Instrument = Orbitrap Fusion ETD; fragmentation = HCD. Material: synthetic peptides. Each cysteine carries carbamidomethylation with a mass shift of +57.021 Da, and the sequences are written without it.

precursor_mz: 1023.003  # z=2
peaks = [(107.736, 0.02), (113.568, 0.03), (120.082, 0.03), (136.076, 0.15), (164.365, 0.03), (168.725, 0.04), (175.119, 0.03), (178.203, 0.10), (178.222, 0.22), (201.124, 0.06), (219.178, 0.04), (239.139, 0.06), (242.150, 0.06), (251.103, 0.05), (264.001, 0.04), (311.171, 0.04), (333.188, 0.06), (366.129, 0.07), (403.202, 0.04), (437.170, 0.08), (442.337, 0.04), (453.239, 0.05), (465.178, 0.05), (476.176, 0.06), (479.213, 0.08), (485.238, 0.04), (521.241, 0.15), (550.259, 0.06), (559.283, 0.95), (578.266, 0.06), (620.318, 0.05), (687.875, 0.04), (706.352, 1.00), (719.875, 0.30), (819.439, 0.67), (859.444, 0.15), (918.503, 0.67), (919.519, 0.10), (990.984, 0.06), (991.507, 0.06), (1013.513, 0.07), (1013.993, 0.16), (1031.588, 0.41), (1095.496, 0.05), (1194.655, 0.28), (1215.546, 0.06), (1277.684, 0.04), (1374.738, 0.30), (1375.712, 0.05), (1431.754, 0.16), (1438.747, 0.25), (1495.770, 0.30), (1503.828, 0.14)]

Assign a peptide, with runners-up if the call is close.
YVDAGTPM[Oxidation]YLVIFPEGTR (high, 98%)

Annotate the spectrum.
175.119: y1 +R | 333.188: y3 +GT | 559.283: y5 +PE | 706.352: y6 +F | 819.439: y7 +I | 918.503: y8 +V | 1031.588: y9 +L | 1194.655: y10 +Y | 1438.747: y12 +PM[Oxidation] | 719.875: y12(2+) | 1277.684: y11-64 | 1374.738: y12-64 | 687.875: y12-64(2+) | 1013.993: prec-18(2+) | 521.241: internal PM[Oxidation]YL | 620.318: internal PM[Oxidation]YLV | 120.082: Imm-F | 136.076: Imm-Y | 919.519: y8 iso1

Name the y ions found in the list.
y1, y3, y5, y6, y7, y8, y9, y10 and y12.

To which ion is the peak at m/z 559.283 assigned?
It is y5 at m/z 559.283: the last 5 residues (PEGTR), charge 1+.